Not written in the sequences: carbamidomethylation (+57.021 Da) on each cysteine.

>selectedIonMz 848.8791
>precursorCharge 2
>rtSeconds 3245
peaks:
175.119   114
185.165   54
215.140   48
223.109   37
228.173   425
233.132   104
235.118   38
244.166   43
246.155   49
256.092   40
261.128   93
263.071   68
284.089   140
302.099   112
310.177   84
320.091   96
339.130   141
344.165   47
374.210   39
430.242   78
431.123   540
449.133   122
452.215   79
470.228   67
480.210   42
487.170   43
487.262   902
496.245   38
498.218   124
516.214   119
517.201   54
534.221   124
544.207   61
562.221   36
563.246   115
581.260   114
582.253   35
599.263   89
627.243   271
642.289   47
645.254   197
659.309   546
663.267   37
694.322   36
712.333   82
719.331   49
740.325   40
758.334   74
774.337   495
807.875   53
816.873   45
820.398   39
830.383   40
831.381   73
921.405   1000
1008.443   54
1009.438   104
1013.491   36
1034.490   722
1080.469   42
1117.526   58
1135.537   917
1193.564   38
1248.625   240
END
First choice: EGDM(ox)LTLFDGDGPSAR
Chance of being right: 99%
Mods: oxidation on M4; Formula: C70H109N19O28S; Calculated monoisotopic mass: 1695.7410 Da; Mass error: +1.6 ppm; Backbone bonds with an ion: 11 of 15; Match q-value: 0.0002; From protein: Seizure 6-like protein 2 (SEZ6L2, Q6UXD5); Species: Homo sapiens; Order taken from the database: E1-D3, G10-D11, P13-S14
Peak annotations: 175.119 is y1; 246.155 is y2; 430.242 is y4; 487.262 is y5; 659.309 is y7; 774.337 is y8; 921.405 is y9; 1034.490 is y10; 1135.537 is y11; 1248.625 is y12; 302.099 is b3; 449.133 is b4; 562.221 is b5; 663.267 is b6; 642.289 is y7-NH3; 1117.526 is y11-H2O; 284.089 is b3-H2O; 431.123 is b4-H2O; 498.218 is b5-CH4SO; 544.207 is b5-H2O; 599.263 is b6-CH4SO; 645.254 is b6-H2O; 758.334 is b7-H2O; 534.221 is a5; 816.873 is p-CH4SO^2+; 215.140 is internal LT; 233.132 is internal M(ox)L-CO; 261.128 is internal M(ox)L; 263.071 is internal DM(ox); 320.091 is internal GDM(ox)

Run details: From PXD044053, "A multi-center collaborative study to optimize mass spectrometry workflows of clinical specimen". Species of origin: Homo sapiens. Peptides were produced with trypsin as the protease. Fragmented by HCD.